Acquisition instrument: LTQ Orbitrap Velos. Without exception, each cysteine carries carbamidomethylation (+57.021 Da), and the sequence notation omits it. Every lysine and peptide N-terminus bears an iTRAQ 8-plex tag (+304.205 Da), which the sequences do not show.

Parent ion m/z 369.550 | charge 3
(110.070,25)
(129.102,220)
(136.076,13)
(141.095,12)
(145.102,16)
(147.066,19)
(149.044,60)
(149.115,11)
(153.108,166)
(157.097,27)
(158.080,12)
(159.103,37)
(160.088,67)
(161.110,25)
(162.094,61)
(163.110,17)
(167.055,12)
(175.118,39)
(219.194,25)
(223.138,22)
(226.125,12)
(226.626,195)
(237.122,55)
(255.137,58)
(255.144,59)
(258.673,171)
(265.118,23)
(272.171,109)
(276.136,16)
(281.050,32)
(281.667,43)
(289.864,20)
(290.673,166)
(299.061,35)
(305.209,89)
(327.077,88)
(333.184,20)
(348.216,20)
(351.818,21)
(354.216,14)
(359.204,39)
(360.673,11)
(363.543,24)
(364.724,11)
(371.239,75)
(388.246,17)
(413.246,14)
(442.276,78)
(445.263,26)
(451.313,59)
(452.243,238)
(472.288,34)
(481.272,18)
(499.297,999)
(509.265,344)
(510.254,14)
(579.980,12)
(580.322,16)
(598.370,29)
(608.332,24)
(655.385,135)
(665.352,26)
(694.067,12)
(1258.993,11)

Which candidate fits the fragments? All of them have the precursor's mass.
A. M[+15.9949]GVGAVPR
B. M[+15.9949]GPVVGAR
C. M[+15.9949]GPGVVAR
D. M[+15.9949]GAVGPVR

Choice A (M[+15.9949]GVGAVPR).

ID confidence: fairly high
Annotation:
* 129.102 = internal GV-CO
* 157.097 = internal GV
* 175.118 = y1
* 255.144 = y2-NH3
* 272.171 = y2
* 305.209 = tag ion
* 348.216 = prec-CH4SO^3
* 354.216 = y3-NH3
* 363.543 = prec-H2O^3
* 371.239 = y3
* 442.276 = y4
* 445.263 = b2-CH4SO
* 452.243 = b1
* 481.272 = a2
* 499.297 = y5
* 509.265 = b2
* 598.370 = y6
* 608.332 = b3
* 655.385 = y7
* 665.352 = b4